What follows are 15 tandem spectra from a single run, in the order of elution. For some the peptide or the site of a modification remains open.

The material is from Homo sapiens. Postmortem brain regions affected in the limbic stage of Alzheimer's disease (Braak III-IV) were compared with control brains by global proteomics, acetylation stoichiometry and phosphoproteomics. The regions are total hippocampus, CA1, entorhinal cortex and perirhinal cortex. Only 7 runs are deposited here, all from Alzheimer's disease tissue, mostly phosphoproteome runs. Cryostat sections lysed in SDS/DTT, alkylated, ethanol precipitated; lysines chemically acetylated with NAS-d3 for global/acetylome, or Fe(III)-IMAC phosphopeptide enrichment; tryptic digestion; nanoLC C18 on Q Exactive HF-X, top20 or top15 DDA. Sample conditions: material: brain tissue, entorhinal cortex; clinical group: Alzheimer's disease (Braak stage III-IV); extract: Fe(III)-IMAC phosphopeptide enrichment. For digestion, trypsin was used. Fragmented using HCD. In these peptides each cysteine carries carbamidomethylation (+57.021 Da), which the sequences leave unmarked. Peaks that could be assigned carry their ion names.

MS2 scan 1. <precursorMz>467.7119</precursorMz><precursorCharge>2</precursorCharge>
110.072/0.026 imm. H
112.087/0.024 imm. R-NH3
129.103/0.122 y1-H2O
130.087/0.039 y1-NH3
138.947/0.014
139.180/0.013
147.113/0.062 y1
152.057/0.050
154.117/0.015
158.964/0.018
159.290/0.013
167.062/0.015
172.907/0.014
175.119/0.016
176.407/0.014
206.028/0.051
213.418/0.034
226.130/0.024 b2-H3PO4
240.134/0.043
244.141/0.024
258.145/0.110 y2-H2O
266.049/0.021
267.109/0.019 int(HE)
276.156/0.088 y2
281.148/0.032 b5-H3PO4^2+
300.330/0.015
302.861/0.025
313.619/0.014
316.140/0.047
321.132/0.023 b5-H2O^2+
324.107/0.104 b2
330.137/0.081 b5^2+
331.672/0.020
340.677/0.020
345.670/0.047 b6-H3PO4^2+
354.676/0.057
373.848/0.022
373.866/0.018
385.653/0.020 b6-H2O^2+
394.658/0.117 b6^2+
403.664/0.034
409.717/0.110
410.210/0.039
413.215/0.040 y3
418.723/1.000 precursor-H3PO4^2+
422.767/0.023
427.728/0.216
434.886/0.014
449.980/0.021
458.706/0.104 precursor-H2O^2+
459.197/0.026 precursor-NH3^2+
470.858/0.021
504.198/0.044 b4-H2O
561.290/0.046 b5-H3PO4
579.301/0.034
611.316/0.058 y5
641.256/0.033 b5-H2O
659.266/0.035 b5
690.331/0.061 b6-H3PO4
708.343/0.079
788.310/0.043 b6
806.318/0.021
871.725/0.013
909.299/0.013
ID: RS[Phospho]PTHEK
Reliability: very high, 99%
Theoretical neutral mass: 933.4069 Da; Protein's organism: Homo sapiens

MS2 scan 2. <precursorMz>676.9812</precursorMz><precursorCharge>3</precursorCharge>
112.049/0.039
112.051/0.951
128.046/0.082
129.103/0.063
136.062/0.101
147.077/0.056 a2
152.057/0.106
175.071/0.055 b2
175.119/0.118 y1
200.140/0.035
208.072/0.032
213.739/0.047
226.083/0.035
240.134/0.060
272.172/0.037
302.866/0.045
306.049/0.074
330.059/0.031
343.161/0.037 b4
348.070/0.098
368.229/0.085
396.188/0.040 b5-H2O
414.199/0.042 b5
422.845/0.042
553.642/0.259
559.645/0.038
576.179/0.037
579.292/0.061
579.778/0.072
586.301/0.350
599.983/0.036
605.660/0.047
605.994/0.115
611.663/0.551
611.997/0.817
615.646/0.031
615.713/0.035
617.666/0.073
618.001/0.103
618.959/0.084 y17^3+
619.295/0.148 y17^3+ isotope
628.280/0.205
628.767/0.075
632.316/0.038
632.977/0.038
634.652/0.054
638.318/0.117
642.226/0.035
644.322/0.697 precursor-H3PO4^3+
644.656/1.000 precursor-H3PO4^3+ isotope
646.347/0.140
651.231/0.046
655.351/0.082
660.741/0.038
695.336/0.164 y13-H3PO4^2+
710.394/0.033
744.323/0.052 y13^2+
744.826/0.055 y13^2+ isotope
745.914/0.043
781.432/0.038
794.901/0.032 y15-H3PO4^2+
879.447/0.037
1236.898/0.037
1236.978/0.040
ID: SSPAAKPGS[Phospho]T[Phospho]PSRPSSAKR
Reliability: very low, 10%
Also possible: SSPAAKPGST[Phospho]PSRPSS[Phospho]AKR (very low, 10%); SSPAAKPGST[Phospho]PSRPS[Phospho]SAKR (very low, 10%); SSPAAKPGSTPSRPS[Phospho]S[Phospho]AKR (very low, 10%)

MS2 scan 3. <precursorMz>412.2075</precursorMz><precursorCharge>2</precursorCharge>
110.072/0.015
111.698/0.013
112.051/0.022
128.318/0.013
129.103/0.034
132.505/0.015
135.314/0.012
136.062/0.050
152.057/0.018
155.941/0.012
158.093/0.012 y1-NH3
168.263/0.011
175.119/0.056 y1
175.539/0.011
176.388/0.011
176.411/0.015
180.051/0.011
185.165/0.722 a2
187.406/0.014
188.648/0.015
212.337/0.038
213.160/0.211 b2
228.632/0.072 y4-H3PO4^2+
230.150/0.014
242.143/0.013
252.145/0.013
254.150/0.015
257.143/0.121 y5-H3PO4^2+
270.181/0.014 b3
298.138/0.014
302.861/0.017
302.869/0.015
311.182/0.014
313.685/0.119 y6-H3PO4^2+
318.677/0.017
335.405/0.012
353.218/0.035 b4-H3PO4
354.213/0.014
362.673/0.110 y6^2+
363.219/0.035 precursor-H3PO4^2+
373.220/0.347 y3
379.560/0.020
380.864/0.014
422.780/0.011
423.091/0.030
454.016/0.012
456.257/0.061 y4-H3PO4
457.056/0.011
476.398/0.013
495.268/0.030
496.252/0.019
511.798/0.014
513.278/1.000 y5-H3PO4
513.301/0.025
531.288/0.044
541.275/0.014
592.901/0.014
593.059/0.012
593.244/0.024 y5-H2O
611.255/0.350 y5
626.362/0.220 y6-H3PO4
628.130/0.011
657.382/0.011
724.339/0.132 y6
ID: VLGT[Phospho]PTR
Reliability: very high, 98%
Theoretical neutral mass: 822.4001 Da

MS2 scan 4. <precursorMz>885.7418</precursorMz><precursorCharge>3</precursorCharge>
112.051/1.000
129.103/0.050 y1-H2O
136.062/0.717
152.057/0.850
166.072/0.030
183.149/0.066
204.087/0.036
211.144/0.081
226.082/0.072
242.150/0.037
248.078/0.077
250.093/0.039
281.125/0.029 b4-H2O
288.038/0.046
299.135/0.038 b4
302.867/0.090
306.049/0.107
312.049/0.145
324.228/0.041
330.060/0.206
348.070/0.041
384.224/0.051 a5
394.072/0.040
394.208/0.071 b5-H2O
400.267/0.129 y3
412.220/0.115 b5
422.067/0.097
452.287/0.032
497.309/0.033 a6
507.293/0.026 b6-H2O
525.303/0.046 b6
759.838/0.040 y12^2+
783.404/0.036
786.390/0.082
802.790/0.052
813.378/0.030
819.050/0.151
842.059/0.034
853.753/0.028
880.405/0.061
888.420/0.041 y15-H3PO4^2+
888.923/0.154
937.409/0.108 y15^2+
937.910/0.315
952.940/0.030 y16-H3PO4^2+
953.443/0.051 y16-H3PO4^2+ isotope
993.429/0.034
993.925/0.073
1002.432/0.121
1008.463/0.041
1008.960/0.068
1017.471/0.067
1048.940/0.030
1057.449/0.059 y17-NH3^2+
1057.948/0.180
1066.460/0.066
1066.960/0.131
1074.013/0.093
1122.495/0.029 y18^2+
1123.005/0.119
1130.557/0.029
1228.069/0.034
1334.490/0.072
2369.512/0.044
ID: GGSPIIQEPEEPSEHREESS[Phospho]PRK
Reliability: moderate, 75%
Also possible: GGSPIIQEPEEPSEHREES[Phospho]SPRK (very low, 5%); GGSPIIQEPEEPS[Phospho]EHREESSPRK (very low, 5%)
Protein's organism: Homo sapiens

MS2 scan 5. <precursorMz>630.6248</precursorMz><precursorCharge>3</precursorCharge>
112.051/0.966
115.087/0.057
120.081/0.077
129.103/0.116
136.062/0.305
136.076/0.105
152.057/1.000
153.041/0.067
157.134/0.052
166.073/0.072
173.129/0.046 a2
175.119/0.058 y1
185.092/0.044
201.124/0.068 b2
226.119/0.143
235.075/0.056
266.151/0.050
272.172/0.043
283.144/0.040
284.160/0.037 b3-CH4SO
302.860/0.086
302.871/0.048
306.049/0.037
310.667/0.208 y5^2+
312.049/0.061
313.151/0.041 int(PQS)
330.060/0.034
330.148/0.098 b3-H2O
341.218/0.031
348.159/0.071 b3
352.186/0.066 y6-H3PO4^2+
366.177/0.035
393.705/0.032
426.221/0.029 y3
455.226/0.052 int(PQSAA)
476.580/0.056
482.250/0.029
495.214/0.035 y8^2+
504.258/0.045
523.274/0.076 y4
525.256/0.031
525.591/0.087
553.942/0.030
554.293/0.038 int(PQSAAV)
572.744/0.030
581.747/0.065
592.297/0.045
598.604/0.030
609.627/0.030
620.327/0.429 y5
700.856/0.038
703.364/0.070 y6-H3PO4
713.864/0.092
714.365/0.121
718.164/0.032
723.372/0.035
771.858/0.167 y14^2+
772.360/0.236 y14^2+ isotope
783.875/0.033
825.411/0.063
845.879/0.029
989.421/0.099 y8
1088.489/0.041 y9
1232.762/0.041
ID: LSM[Oxidation]PQSAAVSTT[Phospho]PPHNR
Reliability: high, 95%
Theoretical neutral mass: 1888.8503 Da; Protein's organism: Homo sapiens

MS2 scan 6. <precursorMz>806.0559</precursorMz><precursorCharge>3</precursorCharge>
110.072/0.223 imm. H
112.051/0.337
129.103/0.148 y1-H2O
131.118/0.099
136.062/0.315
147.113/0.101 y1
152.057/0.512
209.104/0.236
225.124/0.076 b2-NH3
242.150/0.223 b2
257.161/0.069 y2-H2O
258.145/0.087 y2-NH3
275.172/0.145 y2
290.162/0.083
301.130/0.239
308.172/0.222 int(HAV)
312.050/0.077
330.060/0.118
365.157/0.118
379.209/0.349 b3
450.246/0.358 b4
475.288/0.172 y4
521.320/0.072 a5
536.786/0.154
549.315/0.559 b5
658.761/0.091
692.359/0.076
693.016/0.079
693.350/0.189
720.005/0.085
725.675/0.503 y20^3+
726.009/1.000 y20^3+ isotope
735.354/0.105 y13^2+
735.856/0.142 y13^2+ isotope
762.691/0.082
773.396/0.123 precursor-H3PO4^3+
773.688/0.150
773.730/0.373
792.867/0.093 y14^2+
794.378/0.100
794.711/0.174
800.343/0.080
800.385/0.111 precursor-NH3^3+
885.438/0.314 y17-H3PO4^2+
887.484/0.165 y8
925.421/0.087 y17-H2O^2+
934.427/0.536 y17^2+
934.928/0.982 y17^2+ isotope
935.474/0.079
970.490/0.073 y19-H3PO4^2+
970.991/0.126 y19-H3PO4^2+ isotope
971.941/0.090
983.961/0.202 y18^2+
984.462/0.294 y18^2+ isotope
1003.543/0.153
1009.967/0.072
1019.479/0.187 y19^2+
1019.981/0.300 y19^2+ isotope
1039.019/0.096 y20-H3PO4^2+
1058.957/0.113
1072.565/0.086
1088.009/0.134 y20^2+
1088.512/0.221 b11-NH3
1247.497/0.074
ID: LQHAVPADDGTTRS[Phospho]PSIDSIQK
Reliability: moderate, 70%
Also possible: LQHAVPADDGTT[Phospho]RSPSIDSIQK (very low, 10%); LQHAVPADDGT[Phospho]TRSPSIDSIQK (very low, 5%)
Protein's organism: Homo sapiens

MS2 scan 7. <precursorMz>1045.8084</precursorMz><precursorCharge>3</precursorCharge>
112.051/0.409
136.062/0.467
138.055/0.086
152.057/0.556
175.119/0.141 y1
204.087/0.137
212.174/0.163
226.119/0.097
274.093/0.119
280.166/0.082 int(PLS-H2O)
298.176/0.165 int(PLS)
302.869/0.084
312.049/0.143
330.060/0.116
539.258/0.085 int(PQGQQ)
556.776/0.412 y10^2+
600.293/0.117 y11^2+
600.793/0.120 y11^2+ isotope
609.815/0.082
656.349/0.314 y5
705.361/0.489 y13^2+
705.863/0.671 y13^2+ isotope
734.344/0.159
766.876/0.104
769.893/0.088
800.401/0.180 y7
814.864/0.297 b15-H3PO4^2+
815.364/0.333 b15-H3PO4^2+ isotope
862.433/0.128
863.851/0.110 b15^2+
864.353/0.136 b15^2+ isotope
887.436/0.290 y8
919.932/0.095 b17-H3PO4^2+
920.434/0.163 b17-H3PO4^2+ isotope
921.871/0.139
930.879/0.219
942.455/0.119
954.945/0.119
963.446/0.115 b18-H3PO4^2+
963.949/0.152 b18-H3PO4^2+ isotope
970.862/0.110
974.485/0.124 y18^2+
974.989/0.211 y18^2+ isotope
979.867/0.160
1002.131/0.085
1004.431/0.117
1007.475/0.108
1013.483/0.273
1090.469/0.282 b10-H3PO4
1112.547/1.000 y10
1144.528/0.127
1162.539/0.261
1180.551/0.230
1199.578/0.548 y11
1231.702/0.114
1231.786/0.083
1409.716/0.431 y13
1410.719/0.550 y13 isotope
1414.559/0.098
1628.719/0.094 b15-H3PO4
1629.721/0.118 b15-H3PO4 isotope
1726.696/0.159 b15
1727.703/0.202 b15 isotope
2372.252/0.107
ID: SGS[Phospho]PSQQRLS[Phospho]PQGQQPLSPQSGSPQQQR
Reliability: low, 40%
Also possible: SGSPS[Phospho]QQRLS[Phospho]PQGQQPLSPQSGSPQQQR (very low, 15%); S[Phospho]GSPSQQRLS[Phospho]PQGQQPLSPQSGSPQQQR (very low, 10%); S[Phospho]GS[Phospho]PSQQRLSPQGQQPLSPQSGSPQQQR (very low, 10%)

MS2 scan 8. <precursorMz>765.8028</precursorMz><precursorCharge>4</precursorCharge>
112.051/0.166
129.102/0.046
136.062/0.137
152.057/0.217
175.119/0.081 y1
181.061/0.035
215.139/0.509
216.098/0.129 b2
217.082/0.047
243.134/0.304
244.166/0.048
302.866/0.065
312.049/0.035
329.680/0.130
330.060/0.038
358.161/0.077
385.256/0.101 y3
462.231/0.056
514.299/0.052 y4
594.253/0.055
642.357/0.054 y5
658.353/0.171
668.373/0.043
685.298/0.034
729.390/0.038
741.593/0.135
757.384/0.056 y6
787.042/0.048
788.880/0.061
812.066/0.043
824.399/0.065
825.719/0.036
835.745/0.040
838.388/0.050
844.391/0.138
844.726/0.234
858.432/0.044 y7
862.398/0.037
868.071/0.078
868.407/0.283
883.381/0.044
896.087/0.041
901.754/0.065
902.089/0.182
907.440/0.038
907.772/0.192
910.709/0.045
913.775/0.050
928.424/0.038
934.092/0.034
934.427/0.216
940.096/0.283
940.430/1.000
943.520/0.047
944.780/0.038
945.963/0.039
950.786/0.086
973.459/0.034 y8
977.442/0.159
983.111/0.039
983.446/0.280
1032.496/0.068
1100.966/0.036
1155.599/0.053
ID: SQSDLDDQHDYDSVAS[Phospho]DEDTDQEPLR
Reliability: very low, 25%
Also possible: SQSDLDDQHDYDS[Phospho]VASDEDTDQEPLR (very low, 25%); SQS[Phospho]DLDDQHDYDSVASDEDTDQEPLR (very low, 20%); SQSDLDDQHDY[Phospho]DSVASDEDTDQEPLR (very low, 15%)
Protein's organism: Homo sapiens

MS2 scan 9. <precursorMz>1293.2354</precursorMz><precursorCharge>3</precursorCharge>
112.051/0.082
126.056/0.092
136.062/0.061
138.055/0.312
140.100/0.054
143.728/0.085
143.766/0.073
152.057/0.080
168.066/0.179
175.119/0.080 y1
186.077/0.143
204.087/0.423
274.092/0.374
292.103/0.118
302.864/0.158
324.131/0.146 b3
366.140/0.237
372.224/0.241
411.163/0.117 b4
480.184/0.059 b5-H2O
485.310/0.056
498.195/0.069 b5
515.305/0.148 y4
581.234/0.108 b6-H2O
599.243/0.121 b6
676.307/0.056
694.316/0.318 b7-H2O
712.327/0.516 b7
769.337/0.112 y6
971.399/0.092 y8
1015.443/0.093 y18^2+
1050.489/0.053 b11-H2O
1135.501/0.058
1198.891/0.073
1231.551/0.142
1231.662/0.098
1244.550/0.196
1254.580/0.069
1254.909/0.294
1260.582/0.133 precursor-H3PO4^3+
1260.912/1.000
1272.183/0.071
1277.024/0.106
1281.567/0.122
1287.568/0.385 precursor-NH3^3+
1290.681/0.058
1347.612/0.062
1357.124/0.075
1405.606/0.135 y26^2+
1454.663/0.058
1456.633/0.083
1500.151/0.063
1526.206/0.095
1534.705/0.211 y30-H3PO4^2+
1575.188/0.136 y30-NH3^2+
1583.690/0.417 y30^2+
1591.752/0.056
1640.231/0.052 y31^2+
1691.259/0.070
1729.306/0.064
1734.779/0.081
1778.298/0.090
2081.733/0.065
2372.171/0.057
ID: GEHSSTLPASTPSYTSGTSPTSLSSLEEDSDSS[Phospho]PSRR
Reliability: moderate, 65%
Also possible: GEHSSTLPASTPSYTSGTSPTSLSSLEEDSDS[Phospho]SPSRR (very low, 10%)

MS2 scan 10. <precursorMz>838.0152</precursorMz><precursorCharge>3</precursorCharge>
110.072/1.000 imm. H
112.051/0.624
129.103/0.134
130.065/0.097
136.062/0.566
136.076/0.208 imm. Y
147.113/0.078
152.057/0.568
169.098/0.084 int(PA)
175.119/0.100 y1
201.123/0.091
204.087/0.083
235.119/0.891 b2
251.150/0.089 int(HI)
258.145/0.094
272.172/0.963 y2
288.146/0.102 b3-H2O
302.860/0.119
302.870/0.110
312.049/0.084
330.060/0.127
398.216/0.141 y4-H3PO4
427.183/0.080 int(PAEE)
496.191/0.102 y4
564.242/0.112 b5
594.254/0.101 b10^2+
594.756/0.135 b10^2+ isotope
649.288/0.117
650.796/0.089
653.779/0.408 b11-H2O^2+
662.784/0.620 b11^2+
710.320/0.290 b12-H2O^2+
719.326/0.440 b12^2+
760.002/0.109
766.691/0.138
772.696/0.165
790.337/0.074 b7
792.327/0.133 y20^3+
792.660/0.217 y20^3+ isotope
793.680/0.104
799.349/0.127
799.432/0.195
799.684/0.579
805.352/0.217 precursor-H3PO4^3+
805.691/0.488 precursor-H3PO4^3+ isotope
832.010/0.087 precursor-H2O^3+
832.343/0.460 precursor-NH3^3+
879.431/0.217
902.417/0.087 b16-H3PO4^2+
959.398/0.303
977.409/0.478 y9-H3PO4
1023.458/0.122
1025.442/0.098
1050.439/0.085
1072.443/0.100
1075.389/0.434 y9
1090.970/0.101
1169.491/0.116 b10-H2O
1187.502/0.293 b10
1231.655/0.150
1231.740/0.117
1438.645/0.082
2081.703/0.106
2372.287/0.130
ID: HPAEEPEYAYHIPSS[Phospho]LDGS[Phospho]PR
Reliability: moderate, 70%
Also possible: HPAEEPEYAYHIPS[Phospho]SLDGS[Phospho]PR (very low, 30%)
Protein's organism: Homo sapiens

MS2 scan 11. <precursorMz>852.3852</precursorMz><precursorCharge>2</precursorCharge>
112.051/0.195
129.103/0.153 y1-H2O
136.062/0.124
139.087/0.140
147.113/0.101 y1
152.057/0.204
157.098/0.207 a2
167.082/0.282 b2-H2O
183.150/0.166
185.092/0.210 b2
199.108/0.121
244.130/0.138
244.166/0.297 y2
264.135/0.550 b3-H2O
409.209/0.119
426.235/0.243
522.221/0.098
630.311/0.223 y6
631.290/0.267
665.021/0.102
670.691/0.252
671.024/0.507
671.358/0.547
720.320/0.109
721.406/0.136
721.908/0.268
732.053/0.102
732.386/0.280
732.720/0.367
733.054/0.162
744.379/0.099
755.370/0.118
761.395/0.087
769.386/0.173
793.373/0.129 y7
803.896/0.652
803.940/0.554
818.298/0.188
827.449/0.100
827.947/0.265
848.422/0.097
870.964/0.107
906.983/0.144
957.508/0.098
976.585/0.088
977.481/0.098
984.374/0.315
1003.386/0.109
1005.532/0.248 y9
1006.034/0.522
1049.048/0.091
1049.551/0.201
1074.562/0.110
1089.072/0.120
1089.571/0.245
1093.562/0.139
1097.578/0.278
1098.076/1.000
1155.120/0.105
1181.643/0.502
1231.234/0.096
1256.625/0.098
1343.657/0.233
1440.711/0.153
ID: SPPSYS[Phospho]VLYPSSDPK
Reliability: low, 55%
Also possible: S[Phospho]PPSYSVLYPSSDPK (very low, 25%); SPPS[Phospho]YSVLYPSSDPK (very low, 20%)
Protein's organism: Homo sapiens

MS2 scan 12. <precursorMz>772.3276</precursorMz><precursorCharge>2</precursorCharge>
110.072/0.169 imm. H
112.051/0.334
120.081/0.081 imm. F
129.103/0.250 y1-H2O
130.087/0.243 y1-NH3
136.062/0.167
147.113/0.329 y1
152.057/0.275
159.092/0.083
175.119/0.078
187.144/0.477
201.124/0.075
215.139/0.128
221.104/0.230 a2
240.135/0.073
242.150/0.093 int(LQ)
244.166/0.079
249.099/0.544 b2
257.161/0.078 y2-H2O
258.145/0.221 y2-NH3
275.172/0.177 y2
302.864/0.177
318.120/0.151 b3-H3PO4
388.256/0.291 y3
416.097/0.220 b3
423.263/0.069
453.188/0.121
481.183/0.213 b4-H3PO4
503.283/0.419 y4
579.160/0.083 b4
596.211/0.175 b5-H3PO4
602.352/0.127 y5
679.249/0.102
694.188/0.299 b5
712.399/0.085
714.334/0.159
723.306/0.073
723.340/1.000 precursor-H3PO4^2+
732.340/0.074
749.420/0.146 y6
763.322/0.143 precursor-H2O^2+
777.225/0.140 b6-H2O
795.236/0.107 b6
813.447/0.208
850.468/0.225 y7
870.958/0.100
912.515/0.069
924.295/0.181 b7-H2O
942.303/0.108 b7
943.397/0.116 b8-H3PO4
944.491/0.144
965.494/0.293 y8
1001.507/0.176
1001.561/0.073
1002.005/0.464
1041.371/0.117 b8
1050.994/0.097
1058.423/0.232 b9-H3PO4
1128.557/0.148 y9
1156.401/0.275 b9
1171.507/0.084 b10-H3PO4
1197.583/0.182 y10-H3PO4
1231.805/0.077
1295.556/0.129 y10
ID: [Gln->pyro-Glu]-QHS[Phospho]YDTFVDLQK
Reliability: very high, 99%
Theoretical neutral mass: 1542.6392 Da; Protein's organism: Homo sapiens

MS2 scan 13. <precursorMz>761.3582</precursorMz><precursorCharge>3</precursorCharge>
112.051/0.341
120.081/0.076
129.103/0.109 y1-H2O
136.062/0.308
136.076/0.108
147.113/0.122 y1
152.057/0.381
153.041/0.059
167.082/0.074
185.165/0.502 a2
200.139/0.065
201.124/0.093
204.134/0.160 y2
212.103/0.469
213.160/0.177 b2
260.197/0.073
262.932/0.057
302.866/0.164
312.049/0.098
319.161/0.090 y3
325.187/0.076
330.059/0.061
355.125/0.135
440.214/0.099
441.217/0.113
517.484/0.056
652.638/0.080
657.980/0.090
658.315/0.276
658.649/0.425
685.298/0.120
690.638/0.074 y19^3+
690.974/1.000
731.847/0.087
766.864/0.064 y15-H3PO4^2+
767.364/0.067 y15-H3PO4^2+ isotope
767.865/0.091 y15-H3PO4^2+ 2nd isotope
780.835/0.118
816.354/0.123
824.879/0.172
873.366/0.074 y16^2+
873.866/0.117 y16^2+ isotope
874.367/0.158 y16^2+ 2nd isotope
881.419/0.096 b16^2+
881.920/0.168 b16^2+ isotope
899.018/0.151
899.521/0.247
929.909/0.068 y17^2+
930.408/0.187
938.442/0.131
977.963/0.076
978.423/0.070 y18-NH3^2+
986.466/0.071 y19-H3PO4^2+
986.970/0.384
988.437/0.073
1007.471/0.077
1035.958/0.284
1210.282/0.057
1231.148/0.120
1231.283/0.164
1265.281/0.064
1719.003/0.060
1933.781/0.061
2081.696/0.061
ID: IVPNIDAGSIIS[Phospho]DTERSDDGK
Reliability: low, 45%
Also possible: IVPNIDAGSIISDTERS[Phospho]DDGK (very low, 20%); IVPNIDAGSIISDT[Phospho]ERSDDGK (very low, 10%); IVPNIDAGS[Phospho]IISDTERSDDGK (very low, 10%)
Protein's organism: Homo sapiens

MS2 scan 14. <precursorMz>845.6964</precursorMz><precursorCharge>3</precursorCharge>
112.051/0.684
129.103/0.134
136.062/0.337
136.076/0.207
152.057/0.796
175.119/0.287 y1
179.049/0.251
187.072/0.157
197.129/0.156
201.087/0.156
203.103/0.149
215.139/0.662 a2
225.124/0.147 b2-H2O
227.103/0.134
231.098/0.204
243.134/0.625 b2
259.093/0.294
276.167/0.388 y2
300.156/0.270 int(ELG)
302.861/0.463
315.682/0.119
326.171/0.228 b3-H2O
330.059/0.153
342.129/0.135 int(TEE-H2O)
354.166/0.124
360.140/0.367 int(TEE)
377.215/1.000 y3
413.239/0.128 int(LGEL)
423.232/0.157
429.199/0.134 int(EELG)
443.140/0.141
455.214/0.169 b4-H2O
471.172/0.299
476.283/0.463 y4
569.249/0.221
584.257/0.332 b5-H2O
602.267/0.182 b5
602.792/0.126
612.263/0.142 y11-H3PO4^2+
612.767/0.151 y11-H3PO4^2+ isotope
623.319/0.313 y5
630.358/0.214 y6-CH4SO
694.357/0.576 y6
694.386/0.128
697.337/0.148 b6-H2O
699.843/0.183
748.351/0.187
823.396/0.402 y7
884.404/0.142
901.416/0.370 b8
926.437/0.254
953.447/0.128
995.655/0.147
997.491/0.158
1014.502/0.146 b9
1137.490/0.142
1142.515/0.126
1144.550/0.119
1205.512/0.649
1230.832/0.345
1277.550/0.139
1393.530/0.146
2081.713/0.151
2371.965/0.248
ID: ELTEELGELEASS[Phospho]DEEAM[Oxidation]VTTR
Reliability: moderate, 70%
Also possible: ELTEELGELEAS[Phospho]SDEEAM[Oxidation]VTTR (very low, 30%)
Protein's organism: Homo sapiens

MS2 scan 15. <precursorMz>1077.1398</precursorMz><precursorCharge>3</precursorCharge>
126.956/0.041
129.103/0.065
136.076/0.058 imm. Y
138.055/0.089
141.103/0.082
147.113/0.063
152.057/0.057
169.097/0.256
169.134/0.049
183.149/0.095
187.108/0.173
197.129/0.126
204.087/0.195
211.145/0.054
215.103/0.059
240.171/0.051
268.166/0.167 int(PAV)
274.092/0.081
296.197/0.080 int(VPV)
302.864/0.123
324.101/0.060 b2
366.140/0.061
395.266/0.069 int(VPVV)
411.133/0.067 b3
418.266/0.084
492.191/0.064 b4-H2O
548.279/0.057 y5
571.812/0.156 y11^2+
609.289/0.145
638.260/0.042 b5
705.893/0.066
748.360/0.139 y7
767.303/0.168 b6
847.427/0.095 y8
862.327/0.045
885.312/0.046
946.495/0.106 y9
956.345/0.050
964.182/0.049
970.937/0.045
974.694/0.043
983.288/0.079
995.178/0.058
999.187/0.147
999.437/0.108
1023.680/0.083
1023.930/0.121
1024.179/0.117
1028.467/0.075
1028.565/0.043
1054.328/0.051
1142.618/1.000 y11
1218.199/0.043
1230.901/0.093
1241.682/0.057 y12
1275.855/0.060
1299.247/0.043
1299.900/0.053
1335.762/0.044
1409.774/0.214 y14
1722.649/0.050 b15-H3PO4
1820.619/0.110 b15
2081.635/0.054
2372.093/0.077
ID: CYSVQEPS[Phospho]EDSEEEAPAVPVVVAESQSAR
Reliability: low, 45%
Also possible: CYSVQEPSEDS[Phospho]EEEAPAVPVVVAESQSAR (low, 45%)
Protein's organism: Homo sapiens